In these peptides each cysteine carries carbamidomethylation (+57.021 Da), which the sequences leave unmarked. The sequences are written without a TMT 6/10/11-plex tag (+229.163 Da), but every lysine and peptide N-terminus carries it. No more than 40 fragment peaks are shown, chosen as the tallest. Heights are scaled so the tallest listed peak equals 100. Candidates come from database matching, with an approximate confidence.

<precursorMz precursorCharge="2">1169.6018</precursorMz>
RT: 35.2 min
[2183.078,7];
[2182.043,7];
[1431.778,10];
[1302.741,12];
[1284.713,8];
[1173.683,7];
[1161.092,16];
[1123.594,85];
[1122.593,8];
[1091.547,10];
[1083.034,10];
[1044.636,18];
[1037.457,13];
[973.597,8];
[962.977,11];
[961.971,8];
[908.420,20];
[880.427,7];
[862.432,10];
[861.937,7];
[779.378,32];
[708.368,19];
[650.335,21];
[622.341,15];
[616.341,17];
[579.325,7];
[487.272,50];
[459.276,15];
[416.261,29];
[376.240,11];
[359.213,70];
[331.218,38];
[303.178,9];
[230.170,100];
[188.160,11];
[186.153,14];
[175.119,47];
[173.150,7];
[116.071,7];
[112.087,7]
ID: EQYEEEQEAKAELQR (99%)
Mods: only the fixed ones
Calculated monoisotopic mass: 2337.1854 Da
Error: +1.6 ppm
Backbone bonds with an ion: 13 of 14
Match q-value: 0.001
Matched peaks:
112.087,immonium R-NH3
175.119,y1
230.170,tag ion
303.178,y2
331.218,a1
359.213,b1
416.261,y3
459.276,a2
487.272,b2
616.341,y5
622.341,a3
650.335,b3
779.378,b4
861.937,b10^2
862.432,b10^2 13C
880.427,a5
908.420,b5
961.971,b12^2
973.597,y6
1037.457,b6
1044.636,y7
1161.092,precursor-NH3^2
1173.683,y8
1284.713,y9-NH3

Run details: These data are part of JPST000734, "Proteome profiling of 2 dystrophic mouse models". Species sampled: Mus musculus. Sample details: strain: C57BL/6 background; material: tibialis anterior muscle; health: mixed: healthy and Duchenne muscular dystrophy models; time: 16 weeks of age; multiplexed genotypes: wild type, mdx, mdx52 (3 mice each); fraction: IEF fraction 32. The protease here was trypsin. Fragmentation: HCD; instrument: Q Exactive.